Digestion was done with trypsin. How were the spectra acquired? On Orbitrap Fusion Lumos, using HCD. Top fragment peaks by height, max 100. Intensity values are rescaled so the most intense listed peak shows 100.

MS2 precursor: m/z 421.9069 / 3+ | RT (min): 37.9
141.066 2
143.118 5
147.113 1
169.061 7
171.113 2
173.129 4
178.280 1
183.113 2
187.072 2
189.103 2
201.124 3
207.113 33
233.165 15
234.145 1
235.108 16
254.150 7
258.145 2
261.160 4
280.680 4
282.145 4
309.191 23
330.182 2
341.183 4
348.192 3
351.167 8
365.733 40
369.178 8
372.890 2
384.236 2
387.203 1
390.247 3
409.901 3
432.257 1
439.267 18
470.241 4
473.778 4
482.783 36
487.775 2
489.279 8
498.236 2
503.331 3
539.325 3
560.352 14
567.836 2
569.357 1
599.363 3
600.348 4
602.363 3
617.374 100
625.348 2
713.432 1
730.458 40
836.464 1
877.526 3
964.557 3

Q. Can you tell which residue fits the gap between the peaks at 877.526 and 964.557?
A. The difference is 87.031, which corresponds to serine (S), residue mass 87.032.

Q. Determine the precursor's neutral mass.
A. Take the m/z, subtract 1.00728, multiply what remains by 3, and you get 1262.699 Da.

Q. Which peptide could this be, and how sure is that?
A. EGLSFLGGLRSK (prob. 99%)

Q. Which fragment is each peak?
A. y1 +K = 147.11, y2 +S = 234.15, y3 +R = 390.25, y4 +L = 503.33, y5 +G = 560.35, y5^2 = 280.68, y6 +G = 617.37, y6^2 = 309.19, y7 +L = 730.46, y7^2 = 365.73, y8 +F = 877.53, y8^2 = 439.27, y9 +S = 964.56, y9^2 = 482.78, y10^2 +L = 539.33, y11^2 +G = 567.84, b2 +EG = 187.07, y6-H2O = 599.36, y6-NH3 = 600.35, y7-NH3 = 713.43, y9-H2O^2 = 473.78, b2-H2O = 169.06, b3-H2O = 282.15, b4-H2O = 369.18, GL-CO internal = 143.12, GL internal = 171.11, LS-CO internal = 173.13, LS-H2O internal = 183.11, LS internal = 201.12, SF-CO internal = 207.11, FL-CO internal = 233.17, SF internal = 235.11, GLS internal = 258.15, FL internal = 261.16, LSF-H2O internal = 330.18, LSF internal = 348.19, GGLR internal = 384.24